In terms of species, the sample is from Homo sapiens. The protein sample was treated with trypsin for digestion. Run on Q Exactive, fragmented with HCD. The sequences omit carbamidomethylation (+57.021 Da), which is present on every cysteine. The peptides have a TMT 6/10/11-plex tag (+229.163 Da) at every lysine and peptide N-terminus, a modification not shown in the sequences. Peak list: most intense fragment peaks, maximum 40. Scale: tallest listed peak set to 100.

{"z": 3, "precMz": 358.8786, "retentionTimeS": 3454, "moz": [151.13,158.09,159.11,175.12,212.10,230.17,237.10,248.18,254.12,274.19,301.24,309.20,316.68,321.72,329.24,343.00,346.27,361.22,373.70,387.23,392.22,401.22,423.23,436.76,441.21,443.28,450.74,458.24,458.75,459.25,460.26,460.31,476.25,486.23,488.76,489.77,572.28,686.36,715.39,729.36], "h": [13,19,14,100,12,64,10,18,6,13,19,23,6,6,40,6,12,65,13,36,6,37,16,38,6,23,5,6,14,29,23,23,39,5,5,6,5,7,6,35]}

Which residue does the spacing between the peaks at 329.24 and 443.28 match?
The step is 114.04; asparagine (N) has residue mass 114.04 and matches it.

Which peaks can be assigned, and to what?
175.12 y1, 274.19 y2, 361.22 y3, 476.25 y4, 316.68 y5^2, 373.70 y6^2, 329.24 b1, 443.28 b2, 401.22 b5^2, 158.09 y1-NH3, 458.24 y4-H2O, 729.36 y6-NH3, 392.22 b5-H2O^2, 301.24 a1, 230.17 tag ion

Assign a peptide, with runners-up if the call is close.
VNRDSVR
ID confidence: 0.99

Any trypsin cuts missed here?
1 missed, following R3.

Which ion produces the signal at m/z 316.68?
The signal at m/z 316.68 is annotated y5^2: the last 5 residues (RDSVR), charge 2+.

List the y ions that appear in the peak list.
y1, y2, y3, y4, y5 and y6.